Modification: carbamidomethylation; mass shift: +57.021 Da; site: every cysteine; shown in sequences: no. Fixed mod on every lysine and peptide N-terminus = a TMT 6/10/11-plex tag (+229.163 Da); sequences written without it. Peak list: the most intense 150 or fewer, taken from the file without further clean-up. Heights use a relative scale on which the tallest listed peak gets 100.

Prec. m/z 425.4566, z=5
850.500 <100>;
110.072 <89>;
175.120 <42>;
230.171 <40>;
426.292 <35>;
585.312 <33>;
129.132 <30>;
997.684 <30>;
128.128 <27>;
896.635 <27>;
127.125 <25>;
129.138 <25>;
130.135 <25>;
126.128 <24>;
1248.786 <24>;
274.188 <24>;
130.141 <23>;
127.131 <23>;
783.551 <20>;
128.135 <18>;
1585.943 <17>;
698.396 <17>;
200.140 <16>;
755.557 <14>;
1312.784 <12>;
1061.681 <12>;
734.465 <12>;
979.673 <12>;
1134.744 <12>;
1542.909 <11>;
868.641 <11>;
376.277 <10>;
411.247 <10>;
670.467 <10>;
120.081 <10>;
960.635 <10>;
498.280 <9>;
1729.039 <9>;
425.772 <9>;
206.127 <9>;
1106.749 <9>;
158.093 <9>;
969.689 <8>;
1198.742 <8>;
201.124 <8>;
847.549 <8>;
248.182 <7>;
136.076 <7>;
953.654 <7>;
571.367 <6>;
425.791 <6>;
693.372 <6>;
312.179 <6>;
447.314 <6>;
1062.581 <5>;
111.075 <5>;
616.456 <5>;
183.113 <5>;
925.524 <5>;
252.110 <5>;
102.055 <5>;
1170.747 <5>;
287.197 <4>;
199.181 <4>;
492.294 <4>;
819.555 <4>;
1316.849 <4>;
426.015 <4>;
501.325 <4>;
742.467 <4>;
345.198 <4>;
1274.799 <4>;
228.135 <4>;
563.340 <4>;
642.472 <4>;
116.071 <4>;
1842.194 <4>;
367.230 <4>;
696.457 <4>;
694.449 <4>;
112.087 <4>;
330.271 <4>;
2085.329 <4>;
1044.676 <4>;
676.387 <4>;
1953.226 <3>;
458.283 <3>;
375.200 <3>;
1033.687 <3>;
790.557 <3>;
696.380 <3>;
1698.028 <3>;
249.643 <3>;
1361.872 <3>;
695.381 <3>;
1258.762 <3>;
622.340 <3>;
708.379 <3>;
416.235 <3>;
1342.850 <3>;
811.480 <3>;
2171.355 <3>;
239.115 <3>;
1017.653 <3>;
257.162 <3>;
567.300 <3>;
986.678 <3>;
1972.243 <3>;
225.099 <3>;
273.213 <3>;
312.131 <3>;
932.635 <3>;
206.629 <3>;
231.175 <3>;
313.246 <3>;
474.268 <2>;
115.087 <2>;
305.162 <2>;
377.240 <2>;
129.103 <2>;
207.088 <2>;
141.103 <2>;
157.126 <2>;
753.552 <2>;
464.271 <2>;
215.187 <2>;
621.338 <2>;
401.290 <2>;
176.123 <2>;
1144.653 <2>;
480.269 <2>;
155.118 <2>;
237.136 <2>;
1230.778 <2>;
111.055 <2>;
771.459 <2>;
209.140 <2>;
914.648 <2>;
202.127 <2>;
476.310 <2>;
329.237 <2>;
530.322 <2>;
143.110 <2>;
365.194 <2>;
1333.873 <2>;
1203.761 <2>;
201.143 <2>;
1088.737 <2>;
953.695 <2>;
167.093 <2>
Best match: M(+15.99)KLLTHNLLSSHVR (prob. 99%)
Modified residues: oxidation on M1
Theoretical neutral mass: 2122.2451 Da
Mass error: +0.7 ppm
Intensity explained: 58%
Bonds covered: 12 of 13
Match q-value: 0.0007
Peak assignments:
110.07,H immonium
175.12,y1
230.17,whole tag
585.31,y5
129.13,tag reporter
997.68,b5-CH4SO
128.13,tag reporter
896.64,b4-CH4SO
127.13,tag reporter
129.14,tag reporter
130.14,tag reporter
126.13,tag reporter
1248.79,b7-CH4SO
274.19,y2
130.14,tag reporter
127.13,tag reporter
783.55,b3-CH4SO
128.14,tag reporter
698.40,y6
1312.78,b7
1061.68,b5
734.47,b2
1134.74,b6-CH4SO
411.25,y3
670.47,b2-CH4SO
960.64,b4
498.28,y4
1729.04,y13-H2O
206.13,y3++
158.09,y1-NH3
1198.74,b6
847.55,b3
1062.58,y9
111.08,H immonium isotope
925.52,y8
1170.75,a6
819.56,a3
112.09,R-NH3 immonium
1033.69,a5
249.64,y4++
1361.87,b8-CH4SO
811.48,y7
257.16,y2-NH3
567.30,y5-H2O
312.13,int. SSH
932.64,a4
206.63,y3++ isotope
231.18,whole tag isotope
176.12,y1 isotope
480.27,y4-H2O
365.19,int. HNL

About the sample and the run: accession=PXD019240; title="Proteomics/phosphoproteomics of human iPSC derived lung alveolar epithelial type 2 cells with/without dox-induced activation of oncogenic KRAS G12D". The sample is from Homo sapiens. Conditions of this sample: strain: iPSC line with NKX2-1 GFP and SFTPC tdTomato reporters; material: iPSC-derived alveolar epithelial type 2 cells; genotype: doxycycline-inducible KRAS G12D in AAVS1; extract: whole proteome; tmt mix: doxycycline vs vehicle. Digestion protease: trypsin. Data acquired on Q Exactive HF-X. Multiply charged fragments may be listed at their singly charged m/z, since the data were charge-deconvoluted.